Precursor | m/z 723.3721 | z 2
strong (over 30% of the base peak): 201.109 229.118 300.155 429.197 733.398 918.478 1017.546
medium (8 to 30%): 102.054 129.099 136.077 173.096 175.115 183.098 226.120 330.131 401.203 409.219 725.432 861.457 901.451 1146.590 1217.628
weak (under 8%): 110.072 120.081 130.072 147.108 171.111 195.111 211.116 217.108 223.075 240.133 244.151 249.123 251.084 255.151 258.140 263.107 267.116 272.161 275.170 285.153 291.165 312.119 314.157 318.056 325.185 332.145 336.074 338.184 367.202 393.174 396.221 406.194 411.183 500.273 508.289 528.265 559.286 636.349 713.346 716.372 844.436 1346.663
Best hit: VEAEVGQPQVAYR (99%)
Modifications: none
Chemical formula: C63H100N18O21
Precursor error: -1.0 ppm
Matched intensity: 72%
Cleavages seen: 11 of 12
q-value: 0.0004
Protein match: Elongation factor G (fusA, A8FKR7)
Position in protein: 470-482
Organism: Campylobacter jejuni
Neutral mass: 1444.730 Da
Peaks accounted for: 918.478 y8 | 733.398 y6 | 229.118 b2 | 1017.546 y9 | 429.197 b4 | 300.155 b3 | 1217.628 y11 | 1146.590 y10 | 102.054 Imm-E | 226.120 internal QP | 330.131 internal EAE | 409.219 y3 | 861.457 y7 | 136.077 Imm-Y | 401.203 a4 | 901.451 y8-NH3 | 285.153 internal VGQ | 325.185 internal PQV | 716.372 y6-NH3 | 508.289 y4 | 312.119 internal EAE-H2O | 396.221 internal PQVA | 411.183 b4-H2O | 338.184 y2 | 367.202 y6(2+) | 1346.663 y12 | 636.349 y5 | 500.273 a5 | 844.436 y7-NH3 | 528.265 b5 | 171.111 internal VA | 713.346 b7 | 272.161 a3 | 559.286 internal PQVAY

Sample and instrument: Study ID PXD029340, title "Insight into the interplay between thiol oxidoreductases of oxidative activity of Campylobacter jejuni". The sample analysed here came from Campylobacter jejuni subsp. jejuni 81116. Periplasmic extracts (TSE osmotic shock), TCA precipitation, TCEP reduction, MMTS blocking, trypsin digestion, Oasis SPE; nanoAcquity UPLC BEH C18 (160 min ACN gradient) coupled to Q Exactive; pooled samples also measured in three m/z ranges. Recorded for this sample: strain: 81116; genome: CP000814; material: cells; extract: periplasmic proteins (osmotic shock, TCA precipitation); medium: BHI with 5% fetal bovine serum; time: 16-18 h; setting: microaerobic, 37 °C. Cleaved with trypsin. Instrument for these spectra: Q Exactive.